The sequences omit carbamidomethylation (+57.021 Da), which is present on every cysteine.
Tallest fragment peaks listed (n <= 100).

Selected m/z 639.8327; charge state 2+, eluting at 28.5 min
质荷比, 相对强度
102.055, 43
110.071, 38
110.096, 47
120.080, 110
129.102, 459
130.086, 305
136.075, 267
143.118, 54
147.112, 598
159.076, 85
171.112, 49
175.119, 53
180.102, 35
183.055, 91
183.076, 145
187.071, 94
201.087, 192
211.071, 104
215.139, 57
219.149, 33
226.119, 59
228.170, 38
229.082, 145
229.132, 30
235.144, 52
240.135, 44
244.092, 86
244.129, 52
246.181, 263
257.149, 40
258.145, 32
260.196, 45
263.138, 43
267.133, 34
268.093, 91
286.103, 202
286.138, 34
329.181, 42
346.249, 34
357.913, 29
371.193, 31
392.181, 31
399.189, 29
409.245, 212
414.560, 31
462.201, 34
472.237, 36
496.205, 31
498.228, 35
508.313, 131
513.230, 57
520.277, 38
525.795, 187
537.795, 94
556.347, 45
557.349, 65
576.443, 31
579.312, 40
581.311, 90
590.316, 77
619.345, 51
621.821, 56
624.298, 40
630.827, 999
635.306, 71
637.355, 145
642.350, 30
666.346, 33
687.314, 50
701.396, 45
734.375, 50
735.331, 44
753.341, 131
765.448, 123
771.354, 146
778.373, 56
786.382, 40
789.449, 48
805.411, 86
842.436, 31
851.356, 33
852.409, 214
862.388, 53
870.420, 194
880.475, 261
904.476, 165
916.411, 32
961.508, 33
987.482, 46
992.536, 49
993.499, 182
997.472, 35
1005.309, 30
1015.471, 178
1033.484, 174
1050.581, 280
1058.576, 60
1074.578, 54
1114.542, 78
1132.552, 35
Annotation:
mz,ion
147.112,y1
246.181,y2
409.245,y3
508.313,y4
637.355,y5
765.448,y6
880.475,y7
1050.581,y9
525.795,y9(2+)
590.316,y10(2+)
229.082,b2
286.103,b3
399.189,b4
771.354,b7
870.420,b8
1033.484,b9
1132.552,b10
129.102,y1-18
130.086,y1-17
228.170,y2-18
619.345,y5-18
581.311,y10-18(2+)
211.071,b2-18
268.093,b3-18
496.205,b5-18
624.298,b6-18
753.341,b7-18
852.409,b8-18
1015.471,b9-18
1114.542,b10-18
201.087,a2
371.193,a4
630.827,precursor-18(2+)
143.118,int. GL-28
159.076,int. EG-28
171.112,int. GL
187.071,int. EG
235.144,int. VY-28
240.135,int. KE-18
244.129,int. DK
258.145,int. KE
263.138,int. VY
286.138,int. GLD
392.181,int. EVY
472.237,int. DKEV
520.277,int. KEVY
102.055,immonium E
136.075,immonium Y
Suggested sequence: [Acetyl]-GEGLDKEVYVK
Probability correct: 0.85
Close rivals: anything else, 0.15
Modifications: acetylation on the N-terminus | Calculated monoisotopic mass: 1277.6503 Da | Error: +0.4 ppm | Explained intensity: 72% | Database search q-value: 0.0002 | Stretches of unproven order: none

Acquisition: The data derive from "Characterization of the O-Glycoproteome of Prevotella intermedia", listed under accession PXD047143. Material from Prevotella intermedia ATCC 25611 = DSM 20706 was analysed. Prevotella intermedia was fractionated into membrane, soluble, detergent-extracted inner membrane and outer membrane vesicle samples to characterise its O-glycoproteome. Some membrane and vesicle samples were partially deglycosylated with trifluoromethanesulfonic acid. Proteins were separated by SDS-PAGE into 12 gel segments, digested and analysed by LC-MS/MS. Sample details: strain: ATCC 25611. Peptides were produced with trypsin as the protease. Measurements were performed with Orbitrap Fusion Lumos as the instrument.